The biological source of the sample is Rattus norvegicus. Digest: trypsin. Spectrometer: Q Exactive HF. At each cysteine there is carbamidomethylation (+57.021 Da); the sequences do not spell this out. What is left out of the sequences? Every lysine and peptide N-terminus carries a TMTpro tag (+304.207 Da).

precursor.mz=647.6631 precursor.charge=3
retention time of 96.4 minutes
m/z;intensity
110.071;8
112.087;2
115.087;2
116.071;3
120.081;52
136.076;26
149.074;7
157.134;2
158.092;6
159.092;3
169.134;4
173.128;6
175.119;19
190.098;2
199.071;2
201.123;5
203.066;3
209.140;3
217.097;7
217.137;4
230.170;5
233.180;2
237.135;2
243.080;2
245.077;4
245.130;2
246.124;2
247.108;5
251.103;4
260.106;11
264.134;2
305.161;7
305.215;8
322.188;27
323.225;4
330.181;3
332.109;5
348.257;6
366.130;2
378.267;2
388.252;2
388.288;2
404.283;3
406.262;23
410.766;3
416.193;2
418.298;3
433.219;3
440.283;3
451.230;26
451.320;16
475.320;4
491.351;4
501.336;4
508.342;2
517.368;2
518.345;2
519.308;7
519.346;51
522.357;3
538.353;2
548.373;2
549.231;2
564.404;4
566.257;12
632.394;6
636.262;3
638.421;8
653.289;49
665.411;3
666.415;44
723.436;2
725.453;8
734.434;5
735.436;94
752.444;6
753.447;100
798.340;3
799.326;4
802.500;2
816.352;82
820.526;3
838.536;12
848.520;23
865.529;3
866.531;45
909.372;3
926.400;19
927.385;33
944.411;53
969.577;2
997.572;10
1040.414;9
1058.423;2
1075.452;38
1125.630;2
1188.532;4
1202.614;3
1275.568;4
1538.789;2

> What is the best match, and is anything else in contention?
TLFSLMQYSDEFR - confident, 99%

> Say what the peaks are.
{"imm. R-NH3": 112.087, "imm. F": 120.081, "imm. Y": 136.076, "y1-NH3": 158.092, "internal SL-CO": 173.128, "y1": 175.119, "internal SL": 201.123, "internal SD": 203.066, "internal LM-CO": 217.137, "internal DE": 245.077, "internal LM": 245.130, "internal YS": 251.103, "internal MQ": 260.106, "y2-NH3": 305.161, "tag ion": 305.215, "y2": 322.188, "internal SDE": 332.109, "internal YSD": 366.130, "a1": 378.267, "b1": 406.262, "y3-H2O": 433.219, "y3": 451.230, "a2": 491.351, "b2-H2O": 501.336, "b2": 519.346, "y4-NH3": 549.231, "y4": 566.257, "y5-NH3": 636.262, "a3": 638.421, "y5": 653.289, "b3": 666.415, "a4": 725.453, "b4-H2O": 735.436, "b4": 753.447, "y6-H2O": 798.340, "y6-NH3": 799.326, "y6": 816.352, "a5": 838.536, "b5-H2O": 848.520, "b5": 866.531, "y7-H2O": 926.400, "y7-NH3": 927.385, "y7": 944.411, "a6": 969.577, "b6": 997.572, "y8-NH3": 1058.423, "y8": 1075.452, "b7": 1125.630, "y9": 1188.532, "y10": 1275.568}